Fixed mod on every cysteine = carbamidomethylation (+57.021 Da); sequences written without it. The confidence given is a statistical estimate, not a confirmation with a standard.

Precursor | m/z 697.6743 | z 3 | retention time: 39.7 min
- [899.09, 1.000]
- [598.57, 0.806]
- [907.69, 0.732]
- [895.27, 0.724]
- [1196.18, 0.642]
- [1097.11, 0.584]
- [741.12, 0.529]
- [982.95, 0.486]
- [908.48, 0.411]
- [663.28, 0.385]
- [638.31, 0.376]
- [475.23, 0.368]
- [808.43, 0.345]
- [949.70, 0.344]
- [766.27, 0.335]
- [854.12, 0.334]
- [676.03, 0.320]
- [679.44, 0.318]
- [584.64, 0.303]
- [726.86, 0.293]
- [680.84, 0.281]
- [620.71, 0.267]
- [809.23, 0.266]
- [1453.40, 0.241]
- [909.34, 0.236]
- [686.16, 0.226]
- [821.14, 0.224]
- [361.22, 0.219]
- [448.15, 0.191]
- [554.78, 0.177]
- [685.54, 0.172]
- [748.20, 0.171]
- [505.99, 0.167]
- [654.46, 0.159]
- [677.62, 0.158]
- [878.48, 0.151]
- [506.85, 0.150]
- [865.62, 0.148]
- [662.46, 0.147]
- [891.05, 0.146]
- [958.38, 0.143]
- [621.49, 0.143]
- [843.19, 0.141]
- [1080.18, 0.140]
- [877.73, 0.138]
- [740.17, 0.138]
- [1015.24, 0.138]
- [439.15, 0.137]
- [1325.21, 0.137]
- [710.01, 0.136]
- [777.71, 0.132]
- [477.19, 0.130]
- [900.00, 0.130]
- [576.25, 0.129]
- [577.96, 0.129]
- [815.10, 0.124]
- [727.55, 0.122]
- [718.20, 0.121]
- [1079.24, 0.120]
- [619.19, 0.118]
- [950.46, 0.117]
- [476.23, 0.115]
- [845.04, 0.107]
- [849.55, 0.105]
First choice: YIAETYLENVEQYNSVR
Probability: 0.99
Close rivals: none found
Mods: none
Calculated monoisotopic mass: 2089.9956 Da
Error: +2.6 ppm
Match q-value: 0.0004
Protein's organism: Trichococcus patagoniensis
Order taken from the database: Y1-I2, A3-E4, N9-V10, S15-R17
Interpreted peaks:
- y3, 361.22
- y4, 475.23
- y5, 638.31
- y6, 766.27
- y7, 895.27
- y7++, 448.15
- y9++, 554.78
- y10++, 619.19
- y11++, 676.03
- y15++, 907.69
- b4, 477.19
- b5, 577.96
- b6, 741.12
- b7, 854.12
- b10++, 598.57
- b11++, 663.28
- b12, 1453.40
- b12++, 727.55
- b14++, 865.62
- b12-H2O++, 718.20
- b16-H2O++, 949.70
- y6-H2O or y12-H2O++, 748.20
- y4 13C, 476.23

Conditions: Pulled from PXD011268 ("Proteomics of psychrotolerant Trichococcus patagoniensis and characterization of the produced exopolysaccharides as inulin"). The sample analysed here came from Trichococcus patagoniensis. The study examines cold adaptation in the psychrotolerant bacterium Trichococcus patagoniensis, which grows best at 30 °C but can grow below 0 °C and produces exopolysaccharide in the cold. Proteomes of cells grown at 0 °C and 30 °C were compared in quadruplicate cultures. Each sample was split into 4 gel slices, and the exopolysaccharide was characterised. Recorded for this sample: strain: DSM 18806T; material: cells; treatment: growth at 30 °C; extract: French press lysate, in-gel tryptic digest; fraction: gel slice c. The enzyme used for digestion was trypsin. Instrument: LTQ Orbitrap; fragmentation: CID. MS2 resolution: low (0.5 m/z tolerance).